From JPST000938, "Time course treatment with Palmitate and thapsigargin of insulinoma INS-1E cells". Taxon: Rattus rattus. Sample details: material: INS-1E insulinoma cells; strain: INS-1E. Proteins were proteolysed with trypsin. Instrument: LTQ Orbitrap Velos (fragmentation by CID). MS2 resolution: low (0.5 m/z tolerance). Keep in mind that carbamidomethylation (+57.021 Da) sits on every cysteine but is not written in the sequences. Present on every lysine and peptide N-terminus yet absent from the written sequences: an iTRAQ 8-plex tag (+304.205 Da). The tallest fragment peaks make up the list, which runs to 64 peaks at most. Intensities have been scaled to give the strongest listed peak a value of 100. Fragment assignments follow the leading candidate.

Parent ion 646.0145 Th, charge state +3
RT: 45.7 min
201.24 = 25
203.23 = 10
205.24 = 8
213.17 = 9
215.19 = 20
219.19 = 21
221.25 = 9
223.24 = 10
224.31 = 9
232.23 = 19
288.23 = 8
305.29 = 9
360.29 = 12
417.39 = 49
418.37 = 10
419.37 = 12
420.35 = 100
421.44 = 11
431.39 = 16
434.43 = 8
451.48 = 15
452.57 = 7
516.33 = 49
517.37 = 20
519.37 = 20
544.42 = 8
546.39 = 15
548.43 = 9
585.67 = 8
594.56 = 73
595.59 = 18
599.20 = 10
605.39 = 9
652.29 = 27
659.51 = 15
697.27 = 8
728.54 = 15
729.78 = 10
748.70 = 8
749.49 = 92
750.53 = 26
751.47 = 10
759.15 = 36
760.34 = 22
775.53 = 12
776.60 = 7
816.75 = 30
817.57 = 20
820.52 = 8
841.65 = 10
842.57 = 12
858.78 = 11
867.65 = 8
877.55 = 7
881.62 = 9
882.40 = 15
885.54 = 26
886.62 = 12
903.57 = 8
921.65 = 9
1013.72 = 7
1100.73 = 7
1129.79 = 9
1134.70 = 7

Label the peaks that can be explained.
417.39: y3, 546.39: y4, 659.51: y5, 594.56: y10++, 652.29: y11++, 759.15: y13++, 420.35: b1, 519.37: b2, 749.49: b4, 820.52: b5, 921.65: b6, 881.62: b13++, 885.54: y7-NH3, 585.67: y10-H2O++, 903.57: b6-H2O, 418.37: y3 iso1, 421.44: b1 iso1, 750.53: b4 iso1, 886.62: y7-NH3 iso1

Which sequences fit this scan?
DVDDATLSRLELER
P(correct): 99%

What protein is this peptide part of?
Peripherin (Prph, P21807, Rattus norvegicus), residues 200 to 213.

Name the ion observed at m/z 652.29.
Ion: y11++. m/z: 652.29. Corresponds to the last 11 residues (DATLSRLELER), charge 2+.

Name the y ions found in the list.
y3, y4, y5, y10, y11 and y13.

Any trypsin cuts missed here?
1 left uncut: after R9.